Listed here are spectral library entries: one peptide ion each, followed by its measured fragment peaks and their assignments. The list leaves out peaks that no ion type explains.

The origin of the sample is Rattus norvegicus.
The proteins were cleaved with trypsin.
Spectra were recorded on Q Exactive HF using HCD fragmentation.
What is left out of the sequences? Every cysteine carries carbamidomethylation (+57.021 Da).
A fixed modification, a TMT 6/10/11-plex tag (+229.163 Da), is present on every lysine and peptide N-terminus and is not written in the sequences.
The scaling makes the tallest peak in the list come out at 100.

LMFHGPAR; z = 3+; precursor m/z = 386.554
- 104.053 | 5 imm(M)
- 110.072 | 100 imm(H)
- 120.081 | 25 imm(F)
- 155.082 | 3 int. GP
- 175.119 | 23 y1
- 195.089 | 3 int. HG
- 230.171 | 22 tag ion
- 269.148 | 9 y5²⁺
- 315.260 | 6 a1
- 343.207 | 12 y3
- 343.253 | 28 b1
- 379.716 | 4 b4²⁺
- 383.204 | 6 y4-NH3
- 400.230 | 54 y4
- 446.303 | 4 a2
- 474.296 | 35 b2
- 537.291 | 9 y5
- 593.371 | 11 a3
- 621.365 | 31 b3
Match confidence: confident

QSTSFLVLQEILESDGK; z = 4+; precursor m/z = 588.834
- 101.071 | 13 imm(Q)
- 102.056 | 18 imm(E)
- 120.081 | 96 imm(F)
- 213.160 | 10 int. LV
- 215.139 | 12 int. EI-CO
- 230.171 | 36 tag ion
- 240.098 | 10 int. QE-H2O
- 242.150 | 34 int. LQ
- 243.134 | 20 int. EI
- 258.109 | 23 int. QE
- 371.191 | 50 int. LQE
- 376.276 | 80 y1
- 433.298 | 100 y2
- 470.260 | 10 int. VLQE
- 484.279 | 12 int. LQEI
- 548.325 | 54 y3
- 615.329 | 30 b4-H2O
- 633.343 | 45 b4
- 635.357 | 73 y4
- 746.388 | 13 y5-H2O
- 752.418 | 17 a5
- 762.396 | 12 b5-H2O
- 764.392 | 39 y5
- 780.412 | 86 b5
- 877.485 | 37 y6
- 893.492 | 67 b6
- 992.560 | 57 b7
- 1105.640 | 14 b8
Match confidence: confident

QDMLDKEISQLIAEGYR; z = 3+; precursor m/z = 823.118
- 136.076 | 10 imm(Y)
- 175.119 | 38 y1
- 230.171 | 43 tag ion
- 358.228 | 22 b1
- 395.204 | 49 y3
- 473.259 | 49 b2
- 595.288 | 14 y5
- 604.300 | 12 b3
- 659.859 | 40 b7²⁺
- 708.368 | 12 y6
- 716.401 | 21 b8²⁺
- 716.902 | 24 b8²⁺ iso1
- 717.391 | 13 b4
- 759.918 | 12 b9²⁺
- 817.107 | 16 parent-H2O³⁺
- 817.446 | 30 parent-NH3³⁺
- 818.468 | 100 y12²⁺
- 821.460 | 10 y7
- 832.409 | 68 b5
- 880.490 | 36 b11²⁺
- 937.033 | 22 b12²⁺
- 937.531 | 30 b12²⁺ iso1
- 972.549 | 13 b13²⁺
- 998.049 | 35 y15²⁺
- 1036.550 | 27 y9
- 1037.077 | 24 b14²⁺
- 1037.560 | 34 y9 iso1
- 1055.568 | 16 y16²⁺
- 1149.624 | 14 y10
- 1278.686 | 10 y11
Match confidence: confident